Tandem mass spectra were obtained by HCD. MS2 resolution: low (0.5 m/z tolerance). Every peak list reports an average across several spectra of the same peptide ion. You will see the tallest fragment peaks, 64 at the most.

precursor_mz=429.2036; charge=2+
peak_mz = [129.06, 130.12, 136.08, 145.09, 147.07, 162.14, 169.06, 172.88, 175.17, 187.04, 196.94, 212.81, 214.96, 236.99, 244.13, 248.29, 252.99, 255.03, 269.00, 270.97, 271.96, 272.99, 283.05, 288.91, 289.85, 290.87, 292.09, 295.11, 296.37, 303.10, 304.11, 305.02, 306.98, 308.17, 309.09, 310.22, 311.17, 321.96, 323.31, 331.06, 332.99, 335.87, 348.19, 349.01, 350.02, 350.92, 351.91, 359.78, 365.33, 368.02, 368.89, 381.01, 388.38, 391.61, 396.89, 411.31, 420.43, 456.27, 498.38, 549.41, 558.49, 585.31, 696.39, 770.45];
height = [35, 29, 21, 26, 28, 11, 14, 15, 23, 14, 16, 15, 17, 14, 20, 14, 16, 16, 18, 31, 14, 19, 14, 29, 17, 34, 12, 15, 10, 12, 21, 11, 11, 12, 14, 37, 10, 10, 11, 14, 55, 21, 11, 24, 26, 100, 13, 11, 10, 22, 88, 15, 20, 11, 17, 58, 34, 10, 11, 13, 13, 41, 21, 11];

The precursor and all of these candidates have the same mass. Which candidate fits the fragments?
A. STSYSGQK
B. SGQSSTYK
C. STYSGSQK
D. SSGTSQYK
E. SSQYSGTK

It is B, SGQSSTYK. Tally of matched b and y ions: 3 for A, 9 for B, 3 for C, 6 for D and 7 for E.

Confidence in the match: 99%
Peak annotations:
147.07 y1
310.22 y2
411.31 y3
498.38 y4
585.31 y5
770.45 y7
145.09 b2
129.06 y1-H2O
255.03 b3-H2O
420.43 prec-H2O++
136.08 Imm-Y